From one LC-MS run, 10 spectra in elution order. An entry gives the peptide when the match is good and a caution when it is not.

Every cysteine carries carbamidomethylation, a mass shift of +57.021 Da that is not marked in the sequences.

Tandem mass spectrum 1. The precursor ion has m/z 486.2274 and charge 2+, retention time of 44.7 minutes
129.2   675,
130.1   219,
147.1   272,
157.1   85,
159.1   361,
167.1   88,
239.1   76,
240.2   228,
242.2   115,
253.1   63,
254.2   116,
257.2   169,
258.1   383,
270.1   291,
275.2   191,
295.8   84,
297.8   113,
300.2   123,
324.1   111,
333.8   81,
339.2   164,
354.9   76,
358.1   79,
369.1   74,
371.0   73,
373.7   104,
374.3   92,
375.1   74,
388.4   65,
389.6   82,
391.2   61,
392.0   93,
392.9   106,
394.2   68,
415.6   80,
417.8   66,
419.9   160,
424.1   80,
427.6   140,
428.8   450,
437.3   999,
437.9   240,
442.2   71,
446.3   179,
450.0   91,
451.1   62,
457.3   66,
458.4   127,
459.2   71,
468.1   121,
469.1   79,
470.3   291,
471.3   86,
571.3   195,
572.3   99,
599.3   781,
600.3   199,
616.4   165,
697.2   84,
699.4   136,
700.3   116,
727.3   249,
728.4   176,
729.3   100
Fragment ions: y1 +K = 147.1; y2 +Q = 275.2; b2 +RL = 270.1; b5 +S[+79.9663]ME = 697.2; y2-H2O = 257.2; y2-NH3 = 258.1; b2-NH3 = 253.1; b3-H3PO4 = 339.2; b4-H3PO4 = 470.3; b5-H3PO4 = 599.3; b6-H3PO4 = 727.3; a1 = 129.2; a2 = 242.2; b4-H3PO4 13C = 471.3; b5-H3PO4 13C = 600.3
Top hit: RLS[+79.9663]MEQK, 0.90
Mods: phosphorylation on S3
Backbone bonds with an ion: 3 of 6

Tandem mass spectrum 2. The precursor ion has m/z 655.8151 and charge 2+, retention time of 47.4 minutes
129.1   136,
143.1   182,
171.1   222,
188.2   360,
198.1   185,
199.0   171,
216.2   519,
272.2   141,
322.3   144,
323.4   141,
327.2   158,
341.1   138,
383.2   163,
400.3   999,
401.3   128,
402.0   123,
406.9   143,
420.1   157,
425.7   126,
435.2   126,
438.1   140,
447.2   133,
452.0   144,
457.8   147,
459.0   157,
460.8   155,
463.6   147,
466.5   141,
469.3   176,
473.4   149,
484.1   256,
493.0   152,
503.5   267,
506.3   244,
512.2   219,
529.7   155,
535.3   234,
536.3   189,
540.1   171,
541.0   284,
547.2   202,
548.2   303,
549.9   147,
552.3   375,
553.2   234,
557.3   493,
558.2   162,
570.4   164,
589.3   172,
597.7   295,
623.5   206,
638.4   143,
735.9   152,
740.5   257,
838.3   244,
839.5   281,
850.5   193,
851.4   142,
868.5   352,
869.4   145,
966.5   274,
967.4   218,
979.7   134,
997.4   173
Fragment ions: y3 +PRK = 400.3; y7 = 838.3; y9 +GA = 966.5; y10(2+) +E = 548.2; b2 +NT = 216.2; y1-H2O = 129.1; y5-H3PO4 = 570.4; y7-H3PO4 = 740.5; y9-H3PO4 = 868.5; y10-H3PO4 = 997.4; b2-H2O = 198.1; b3-H2O = 327.2; b6-H2O = 512.2; a2 = 188.2; y3 13C = 401.3; y9-H3PO4 13C = 869.4
Top hit: NTEGAGIST[+79.9663]PRK, 0.85; alternatively NTEGAGIS[+79.9663]TPRK, 0.05
Mods: phosphorylation on T9
Backbone bonds with an ion: 4 of 11

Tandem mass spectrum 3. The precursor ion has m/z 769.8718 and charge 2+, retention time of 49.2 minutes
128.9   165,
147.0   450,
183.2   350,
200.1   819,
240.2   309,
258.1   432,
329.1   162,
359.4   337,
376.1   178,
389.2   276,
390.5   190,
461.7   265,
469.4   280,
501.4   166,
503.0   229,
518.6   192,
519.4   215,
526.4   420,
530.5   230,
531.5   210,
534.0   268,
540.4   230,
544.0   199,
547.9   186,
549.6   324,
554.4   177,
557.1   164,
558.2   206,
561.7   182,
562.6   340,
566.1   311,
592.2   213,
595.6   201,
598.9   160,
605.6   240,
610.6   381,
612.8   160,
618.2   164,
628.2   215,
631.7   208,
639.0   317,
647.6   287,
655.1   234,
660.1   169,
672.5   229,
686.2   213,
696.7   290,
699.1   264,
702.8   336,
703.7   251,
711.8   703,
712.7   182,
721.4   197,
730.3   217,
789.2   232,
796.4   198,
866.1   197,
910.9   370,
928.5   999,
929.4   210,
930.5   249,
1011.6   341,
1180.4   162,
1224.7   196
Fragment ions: y1 +K = 147.0; y3 +IE = 389.2; y4 +N = 503.0; y8 = 928.5; b2 +AQ = 200.1; b3 +E = 329.1; y9-H3PO4 = 1011.6; b2-NH3 = 183.2; y8 13C = 929.4
Top hit: AQETT[+79.9663]PARTNIEK, 0.85; alternatively AQET[+79.9663]TPARTNIEK, 0.05
Mods: phosphorylation on T5
Backbone bonds with an ion: 6 of 12

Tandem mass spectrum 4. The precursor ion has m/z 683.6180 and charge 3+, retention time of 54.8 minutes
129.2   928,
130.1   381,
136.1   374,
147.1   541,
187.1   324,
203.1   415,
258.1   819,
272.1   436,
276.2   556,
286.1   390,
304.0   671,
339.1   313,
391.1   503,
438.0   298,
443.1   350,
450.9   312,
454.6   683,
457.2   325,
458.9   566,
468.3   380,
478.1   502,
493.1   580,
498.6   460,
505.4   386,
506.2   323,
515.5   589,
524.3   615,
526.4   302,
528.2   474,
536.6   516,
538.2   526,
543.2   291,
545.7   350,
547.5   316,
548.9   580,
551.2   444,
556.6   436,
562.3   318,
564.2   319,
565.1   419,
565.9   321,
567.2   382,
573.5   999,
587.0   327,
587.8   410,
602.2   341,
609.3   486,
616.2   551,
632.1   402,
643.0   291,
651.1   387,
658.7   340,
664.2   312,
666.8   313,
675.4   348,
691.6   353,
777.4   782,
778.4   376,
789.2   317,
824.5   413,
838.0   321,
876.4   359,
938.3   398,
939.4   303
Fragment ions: y1 +K = 147.1; y2 +E = 276.2; y3 +D = 391.1; y4 +S = 478.1; y6 +DA = 664.2; y7 +I = 777.4; y8 +V = 876.4; y10(2+) +NH = 564.2; y15(2+) = 838.0; b2 +SD = 203.1; b3 +T = 304.0; precursor-H3PO4(3+) = 651.1; y7 13C = 778.4
Top hit: SDTAGHDS[+79.9663]ANHVIDASDEK, 0.80; alternatively SDT[+79.9663]AGHDSANHVIDASDEK, 0.15

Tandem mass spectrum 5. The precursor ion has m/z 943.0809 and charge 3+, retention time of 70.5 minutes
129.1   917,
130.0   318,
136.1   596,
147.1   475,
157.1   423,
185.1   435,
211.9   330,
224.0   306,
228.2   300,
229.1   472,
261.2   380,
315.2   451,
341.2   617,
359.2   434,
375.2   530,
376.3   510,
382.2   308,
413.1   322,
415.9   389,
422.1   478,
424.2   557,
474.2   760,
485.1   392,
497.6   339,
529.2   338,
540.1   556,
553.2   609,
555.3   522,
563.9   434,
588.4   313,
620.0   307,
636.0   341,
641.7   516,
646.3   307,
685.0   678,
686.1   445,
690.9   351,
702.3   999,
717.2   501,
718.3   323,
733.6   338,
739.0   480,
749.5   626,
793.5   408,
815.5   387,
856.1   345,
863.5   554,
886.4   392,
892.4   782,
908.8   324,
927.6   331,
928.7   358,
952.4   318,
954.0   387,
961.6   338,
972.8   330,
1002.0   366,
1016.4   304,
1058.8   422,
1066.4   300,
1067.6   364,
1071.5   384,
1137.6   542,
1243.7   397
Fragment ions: y1 +K = 147.1; y2 +N = 261.2; y3 +N = 375.2; y5 +NV = 588.4; y7 +IN = 815.5; y9 +SN = 1016.4; b5 or y4 = 474.2; y6 or b7 = 702.3; immonium Y = 136.1
Top hit: GTSNNNNNYNNFDNNNSNINNVNNK, 0.90
Mods: none
Backbone bonds with an ion: 6 of 24

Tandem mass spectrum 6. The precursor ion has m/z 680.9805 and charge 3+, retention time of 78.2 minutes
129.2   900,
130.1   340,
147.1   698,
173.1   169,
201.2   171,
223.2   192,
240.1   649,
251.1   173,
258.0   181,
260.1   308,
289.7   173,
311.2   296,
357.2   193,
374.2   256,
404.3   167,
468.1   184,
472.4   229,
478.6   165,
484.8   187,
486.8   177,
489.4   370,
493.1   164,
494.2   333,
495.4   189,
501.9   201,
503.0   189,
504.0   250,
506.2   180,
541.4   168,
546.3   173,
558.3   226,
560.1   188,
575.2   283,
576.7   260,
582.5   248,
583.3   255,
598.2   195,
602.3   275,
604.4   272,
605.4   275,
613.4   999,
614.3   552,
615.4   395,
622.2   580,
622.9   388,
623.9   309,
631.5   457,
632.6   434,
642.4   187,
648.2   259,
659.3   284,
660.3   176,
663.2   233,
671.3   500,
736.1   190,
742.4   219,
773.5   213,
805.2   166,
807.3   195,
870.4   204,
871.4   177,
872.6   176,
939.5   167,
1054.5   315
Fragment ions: no ion series assigned
Top hit: no confident match

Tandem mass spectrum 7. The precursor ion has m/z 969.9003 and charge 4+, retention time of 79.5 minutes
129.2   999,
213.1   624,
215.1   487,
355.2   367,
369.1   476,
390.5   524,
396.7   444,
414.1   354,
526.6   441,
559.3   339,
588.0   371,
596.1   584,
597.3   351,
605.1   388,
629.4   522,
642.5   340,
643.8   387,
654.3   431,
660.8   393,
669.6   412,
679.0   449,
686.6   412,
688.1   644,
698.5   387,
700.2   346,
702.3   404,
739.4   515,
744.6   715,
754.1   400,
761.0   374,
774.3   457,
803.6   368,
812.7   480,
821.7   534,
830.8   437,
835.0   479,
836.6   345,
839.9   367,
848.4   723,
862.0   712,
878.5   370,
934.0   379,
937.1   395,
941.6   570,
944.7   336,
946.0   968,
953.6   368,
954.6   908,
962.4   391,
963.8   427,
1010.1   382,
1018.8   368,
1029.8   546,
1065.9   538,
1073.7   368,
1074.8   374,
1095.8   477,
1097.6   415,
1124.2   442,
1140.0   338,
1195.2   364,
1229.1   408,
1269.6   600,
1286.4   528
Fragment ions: no ion series assigned
Top hit: no confident match

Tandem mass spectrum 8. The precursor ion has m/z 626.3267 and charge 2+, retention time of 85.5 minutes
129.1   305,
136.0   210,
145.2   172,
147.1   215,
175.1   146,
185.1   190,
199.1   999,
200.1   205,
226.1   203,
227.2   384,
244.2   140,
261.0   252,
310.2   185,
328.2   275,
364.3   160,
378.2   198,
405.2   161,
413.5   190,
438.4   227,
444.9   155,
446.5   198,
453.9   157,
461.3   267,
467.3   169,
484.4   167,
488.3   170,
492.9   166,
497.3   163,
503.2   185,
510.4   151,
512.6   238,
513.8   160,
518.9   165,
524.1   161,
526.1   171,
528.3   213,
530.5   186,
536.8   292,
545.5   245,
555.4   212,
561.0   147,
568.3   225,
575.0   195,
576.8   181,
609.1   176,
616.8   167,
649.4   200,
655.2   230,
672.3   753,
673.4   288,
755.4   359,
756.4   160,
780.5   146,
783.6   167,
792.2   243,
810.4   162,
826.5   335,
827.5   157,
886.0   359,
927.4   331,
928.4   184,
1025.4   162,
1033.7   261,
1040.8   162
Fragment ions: y1 +K = 147.1; y2 +N = 261.0; y4 +SI = 461.3; y6 +PN = 672.3; y9 +TAT[+79.9663] = 1025.4; b2 +LL = 227.2; b3 +T = 328.2; y1-H2O = 129.1; y7-H3PO4 = 755.4; y8-H3PO4 = 826.5; y9-H3PO4 = 927.4; b3-H2O = 310.2; a2 = 199.1; y6 13C = 673.4; y7-H3PO4 13C = 756.4; y8-H3PO4 13C = 827.5; y9-H3PO4 13C = 928.4
Top hit: LLTAT[+79.9663]PNSINK, 0.99
Mods: phosphorylation on T5
Backbone bonds with an ion: 6 of 10

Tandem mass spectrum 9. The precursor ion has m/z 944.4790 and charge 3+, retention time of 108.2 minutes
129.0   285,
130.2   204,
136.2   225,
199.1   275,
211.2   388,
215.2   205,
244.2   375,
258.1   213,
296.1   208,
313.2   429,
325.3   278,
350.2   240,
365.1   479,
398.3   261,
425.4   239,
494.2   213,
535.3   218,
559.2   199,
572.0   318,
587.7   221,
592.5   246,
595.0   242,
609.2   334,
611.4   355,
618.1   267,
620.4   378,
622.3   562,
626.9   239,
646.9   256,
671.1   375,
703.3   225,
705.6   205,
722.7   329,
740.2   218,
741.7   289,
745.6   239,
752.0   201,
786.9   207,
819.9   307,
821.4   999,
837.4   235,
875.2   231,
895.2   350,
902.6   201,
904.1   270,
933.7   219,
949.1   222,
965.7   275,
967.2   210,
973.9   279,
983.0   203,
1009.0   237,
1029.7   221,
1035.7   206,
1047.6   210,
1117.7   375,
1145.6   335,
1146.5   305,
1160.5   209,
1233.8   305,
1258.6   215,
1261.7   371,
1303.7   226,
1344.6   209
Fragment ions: y2 +PK = 244.2; y5 +LSS[+79.9663] = 611.4; y7 +PI = 821.4; y10 +PVQ = 1145.6; b2 +TP = 199.1; b10(2+) = 587.7; b11 +S = 1261.7; y10-H3PO4 = 1047.6; b3-NH3 = 296.1; b3 or y3-H3PO4 = 313.2; immonium Y = 136.2; y10 13C = 1146.5
Top hit: TPNAVYREENSPIQSPVQPILSS[+79.9663]PK, 0.75; alternatively TPNAVYREENSPIQSPVQPILS[+79.9663]SPK, 0.15

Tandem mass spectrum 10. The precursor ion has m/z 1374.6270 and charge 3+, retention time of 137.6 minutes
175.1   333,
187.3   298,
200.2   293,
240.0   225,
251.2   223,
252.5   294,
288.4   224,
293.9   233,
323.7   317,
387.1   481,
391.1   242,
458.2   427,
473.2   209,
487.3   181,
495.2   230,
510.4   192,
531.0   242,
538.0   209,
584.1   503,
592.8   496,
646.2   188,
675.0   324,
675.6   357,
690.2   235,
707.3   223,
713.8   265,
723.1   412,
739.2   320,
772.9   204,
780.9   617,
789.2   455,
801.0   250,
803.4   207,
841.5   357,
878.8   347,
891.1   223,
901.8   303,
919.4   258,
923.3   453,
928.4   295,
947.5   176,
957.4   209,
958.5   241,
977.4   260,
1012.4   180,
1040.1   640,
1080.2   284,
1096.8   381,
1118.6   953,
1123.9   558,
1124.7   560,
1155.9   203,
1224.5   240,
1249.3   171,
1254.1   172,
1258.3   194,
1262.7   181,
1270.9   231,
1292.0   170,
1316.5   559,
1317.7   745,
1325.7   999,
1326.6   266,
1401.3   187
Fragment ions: no ion series assigned
Top hit: unidentified

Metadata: organism=Saccharomyces cerevisiae. The digest was prepared with trypsin. Measured on Orbitrap Fusion Lumos. Fragment tolerance: 0.5 m/z.